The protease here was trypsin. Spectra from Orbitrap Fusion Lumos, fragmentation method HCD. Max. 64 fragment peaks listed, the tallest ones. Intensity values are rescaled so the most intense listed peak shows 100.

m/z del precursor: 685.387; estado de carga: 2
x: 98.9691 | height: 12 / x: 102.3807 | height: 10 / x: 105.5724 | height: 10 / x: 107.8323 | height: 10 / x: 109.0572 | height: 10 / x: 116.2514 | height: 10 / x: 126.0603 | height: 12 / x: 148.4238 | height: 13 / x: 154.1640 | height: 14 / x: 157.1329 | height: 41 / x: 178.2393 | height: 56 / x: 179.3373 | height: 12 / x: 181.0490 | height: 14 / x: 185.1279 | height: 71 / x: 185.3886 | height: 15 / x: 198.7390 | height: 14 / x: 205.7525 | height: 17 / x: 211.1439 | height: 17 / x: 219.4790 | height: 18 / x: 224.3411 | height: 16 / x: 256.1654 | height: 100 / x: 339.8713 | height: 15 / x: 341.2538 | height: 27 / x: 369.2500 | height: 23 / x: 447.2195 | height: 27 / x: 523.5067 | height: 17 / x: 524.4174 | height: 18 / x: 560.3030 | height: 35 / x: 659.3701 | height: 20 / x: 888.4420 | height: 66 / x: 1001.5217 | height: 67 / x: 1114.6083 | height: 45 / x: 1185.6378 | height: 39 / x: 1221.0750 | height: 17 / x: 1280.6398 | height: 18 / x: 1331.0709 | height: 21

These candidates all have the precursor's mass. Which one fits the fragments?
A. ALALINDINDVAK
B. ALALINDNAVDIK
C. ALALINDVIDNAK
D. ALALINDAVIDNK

Answer: C
Totals of matched b and y ions: 8 for A, 8 for B, 10 for C and 8 for D.

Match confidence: very strong
Fragment ions: 157.13 a2; 185.13 b2; 256.17 b3; 341.25 a4; 369.25 b4; 447.22 y4; 560.30 y5; 659.37 y6; 888.44 y8; 1001.52 y9; 1114.61 y10; 1185.64 y11